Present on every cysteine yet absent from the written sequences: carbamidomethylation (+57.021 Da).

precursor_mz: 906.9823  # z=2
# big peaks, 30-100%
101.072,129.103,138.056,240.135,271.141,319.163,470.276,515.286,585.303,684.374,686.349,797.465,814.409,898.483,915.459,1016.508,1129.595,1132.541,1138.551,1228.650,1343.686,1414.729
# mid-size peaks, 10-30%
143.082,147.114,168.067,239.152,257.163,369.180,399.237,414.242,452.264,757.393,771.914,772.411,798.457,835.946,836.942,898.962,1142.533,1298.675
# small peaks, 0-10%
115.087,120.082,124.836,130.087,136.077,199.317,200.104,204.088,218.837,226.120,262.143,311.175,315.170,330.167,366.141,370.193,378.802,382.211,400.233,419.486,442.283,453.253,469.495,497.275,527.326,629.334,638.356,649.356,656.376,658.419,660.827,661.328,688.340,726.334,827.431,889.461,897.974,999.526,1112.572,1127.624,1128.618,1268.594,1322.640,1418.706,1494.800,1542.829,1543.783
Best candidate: AAQKADVLTTGAGNPVGDK (confidence 99%)
Modified residues: none; Molecular formula: C76H129N23O28; Calculated mass: 1811.9377 Da; Precursor error: +6.8 ppm; Bond coverage: 16 of 18; Protein match: Catalase (CAT, P04040); Location: 20-38; Taxon: Homo sapiens; Residues whose order the peaks leave open: P15-V16
Ions assigned:
y5 515.29
y12 1129.60
y11 1016.51
y15 1414.73
b7 684.37
immonium Q 101.07
b5 470.28
y14 1343.69
y9 814.41
b6 585.30
y1-H2O 129.10
y10 915.46
b3 271.14
y3 319.16
y7 686.35
y13 1228.65
b8 797.47
b2 143.08
y16^2 iso1 772.41
b4 399.24
b14 1298.68
y16^2 771.91
y8 757.39
b5-H2O 452.26
y1 147.11
internal PVGD 369.18
internal QK 257.16
y17^2 835.95
y6 629.33
y17-NH3^2 827.43
a7 656.38
b16 1494.80
y2 262.14
b4-NH3 382.21
precursor-H2O^2 897.97
y5-H2O 497.28
y16 1542.83
internal AQ 200.10
a2 115.09
internal KAD 315.17
b5-NH3 453.25
b12 iso1 1128.62
b12 1127.62
y12-NH3 1112.57
a5 442.28
internal NPV 311.18
y1-NH3 130.09

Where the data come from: Source species: Homo sapiens. Enzyme: trypsin. Fragmentation used: HCD.